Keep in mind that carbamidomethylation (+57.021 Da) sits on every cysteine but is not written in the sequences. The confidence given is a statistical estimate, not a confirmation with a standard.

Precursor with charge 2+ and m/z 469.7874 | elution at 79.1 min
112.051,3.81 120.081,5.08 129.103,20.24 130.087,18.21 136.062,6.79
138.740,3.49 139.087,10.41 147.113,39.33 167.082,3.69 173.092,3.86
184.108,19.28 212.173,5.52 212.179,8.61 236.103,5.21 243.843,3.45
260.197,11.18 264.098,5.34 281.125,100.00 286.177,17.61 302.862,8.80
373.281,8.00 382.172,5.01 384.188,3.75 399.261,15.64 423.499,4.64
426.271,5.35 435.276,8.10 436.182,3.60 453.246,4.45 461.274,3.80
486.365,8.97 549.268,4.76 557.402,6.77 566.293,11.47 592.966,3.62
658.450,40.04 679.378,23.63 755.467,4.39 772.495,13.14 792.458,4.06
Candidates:
#1 S[-18.0106]PNTAILIK	probable, 90%
Intensity explained: 83% | Bonds covered: 8 of 8 | Protein match: SRC kinase signaling inhibitor 1 (SRCIN1, Q9C0H9) | Organism: Homo sapiens | Neutral mass: 937.560 Da | Order not shown by the fragments: none
Fragment annotation: 147.11 is y1 +K | 260.20 is y2 +I | 373.28 is y3 +L | 486.37 is y4 +I | 557.40 is y5 +A | 658.45 is y6 +T | 772.50 is y7 +N | 435.28 is y8(2+) +P | 167.08 is b2 +S[-18.0106]P | 281.13 is b3 +N | 382.17 is b4 +T | 566.29 is b6 +AI | 679.38 is b7 +L | 792.46 is b8 +I | 129.10 is y1-H2O | 130.09 is y1-NH3 | 755.47 is y7-NH3 | 426.27 is y8-H2O(2+) | 264.10 is b3-NH3 | 436.18 is b5-NH3 | 549.27 is b6-NH3 | 139.09 is a2 | 461.27 is prec-NH3(2+) | 173.09 is internal TA | 286.18 is internal TAI | 384.19 is internal PNTA | 399.26 is internal TAIL

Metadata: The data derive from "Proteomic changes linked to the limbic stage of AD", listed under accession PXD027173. The sample derives from Homo sapiens. Recorded for this sample: material: brain tissue, entorhinal cortex; clinical group: Alzheimer's disease (Braak stage III-IV); extract: Fe(III)-IMAC phosphopeptide enrichment. The peptides result from digestion with trypsin. Note that the data were acquired on Q Exactive HF with HCD fragmentation.